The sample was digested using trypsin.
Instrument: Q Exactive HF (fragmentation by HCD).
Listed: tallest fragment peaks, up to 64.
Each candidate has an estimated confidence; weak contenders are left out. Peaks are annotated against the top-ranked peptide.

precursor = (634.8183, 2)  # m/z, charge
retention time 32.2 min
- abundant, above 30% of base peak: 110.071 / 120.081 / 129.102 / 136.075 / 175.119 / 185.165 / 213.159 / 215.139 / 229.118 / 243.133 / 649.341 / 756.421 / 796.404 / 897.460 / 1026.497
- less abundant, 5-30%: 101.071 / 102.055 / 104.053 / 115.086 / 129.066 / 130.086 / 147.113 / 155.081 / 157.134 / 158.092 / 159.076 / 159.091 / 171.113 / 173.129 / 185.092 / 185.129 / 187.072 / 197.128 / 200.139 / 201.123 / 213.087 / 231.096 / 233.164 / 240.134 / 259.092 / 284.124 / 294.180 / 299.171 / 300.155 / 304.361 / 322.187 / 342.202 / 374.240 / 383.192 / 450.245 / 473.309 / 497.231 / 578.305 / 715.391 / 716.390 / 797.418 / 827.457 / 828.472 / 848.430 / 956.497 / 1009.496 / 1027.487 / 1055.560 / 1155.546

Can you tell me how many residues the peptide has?
10 residues long.

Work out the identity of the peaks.
175.119: y1 +R, 322.187: y2 +F, 450.245: y3 +Q, 578.305: y4 +Q, 649.341: y5 +A, 796.404: y6 +F, 897.460: y7 +T, 1026.497: y8 +E, 1155.546: y9 +E, 243.133: b2 +LE, 158.092: y1-NH3, 215.139: a2, 101.071: Q immonium, 102.055: E immonium, 120.081: F immonium

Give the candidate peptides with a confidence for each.
LEETFAQQFR [99%]

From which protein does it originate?
RAP domain-containing protein (PCOR1329_LOCUS49663, A0ABN9UP32, Prorocentrum cordatum), residues 146 to 155.

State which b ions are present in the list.
b2.

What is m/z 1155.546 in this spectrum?
Ion y9 is the peak at m/z 1155.546: the last 9 residues (EETFAQQFR), charge 1+.